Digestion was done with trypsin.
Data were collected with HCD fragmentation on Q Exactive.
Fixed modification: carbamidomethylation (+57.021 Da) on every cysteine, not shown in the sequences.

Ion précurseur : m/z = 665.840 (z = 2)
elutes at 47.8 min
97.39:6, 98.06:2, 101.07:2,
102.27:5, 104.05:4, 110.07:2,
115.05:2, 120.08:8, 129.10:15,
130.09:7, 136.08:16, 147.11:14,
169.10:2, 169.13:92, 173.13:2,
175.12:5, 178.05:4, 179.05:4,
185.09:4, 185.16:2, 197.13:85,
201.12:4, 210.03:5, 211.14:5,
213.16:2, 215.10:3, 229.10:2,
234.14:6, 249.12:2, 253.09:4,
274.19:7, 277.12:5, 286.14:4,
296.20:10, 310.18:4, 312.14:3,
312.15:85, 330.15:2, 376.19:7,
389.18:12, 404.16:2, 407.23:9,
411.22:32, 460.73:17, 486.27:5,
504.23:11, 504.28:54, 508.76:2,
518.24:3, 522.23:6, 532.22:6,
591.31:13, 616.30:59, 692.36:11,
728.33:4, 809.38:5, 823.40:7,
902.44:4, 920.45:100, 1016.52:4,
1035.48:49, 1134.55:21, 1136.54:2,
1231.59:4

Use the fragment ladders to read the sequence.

The neutral mass of the precursor (m/z 665.840, 2+) is 1329.665 Da.

y-ion series, C-terminus onward, starting at 19.018 (water plus a proton):
y1 147.11: +128.09 = K
y2 310.18: +163.07 = Y
y3 407.23: +97.05 = P
y4 504.28: +97.05 = P
y5 591.31: +87.03 = S
y6 692.36: +101.05 = T
y7 823.40: +131.04 = M
y8 920.45: +97.05 = P
y9 1035.48: +115.03 = D
y10 1134.55: +99.07 = V
y11 1231.59: +97.04 = P
Between the last y ion and the whole peptide (MH+): 99.08 = V

The b series goes from the N-terminus, and its starting value is a proton (1.007):
b2 197.13: +196.12 = a gap, perhaps P + V
b3 296.20: +99.07 = V
b4 411.22: +115.02 = D

The spectrum is assigned to VPVDPMTSPPYK, calculated mass 1329.664 Da.

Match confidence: 99%
Peak labels: {"147.11": "y1", "310.18": "y2", "407.23": "y3", "504.28": "y4", "591.31": "y5", "692.36": "y6", "823.40": "y7", "920.45": "y8", "460.73": "y8++", "1035.48": "y9", "518.24": "y9++", "1134.55": "y10", "1231.59": "y11", "616.30": "y11++", "197.13": "b2", "296.20": "b3", "411.22": "b4", "129.10": "y1-H2O", "130.09": "y1-NH3", "486.27": "y4-H2O", "902.44": "y8-H2O", "809.38": "b8-H2O", "169.13": "a2", "185.09": "internal SP", "215.10": "internal VD", "229.10": "internal PM", "286.14": "internal TSP", "312.14": "internal PMT-H2O", "312.15": "internal PVD", "330.15": "internal PMT", "104.05": "M immonium", "136.08": "Y immonium"}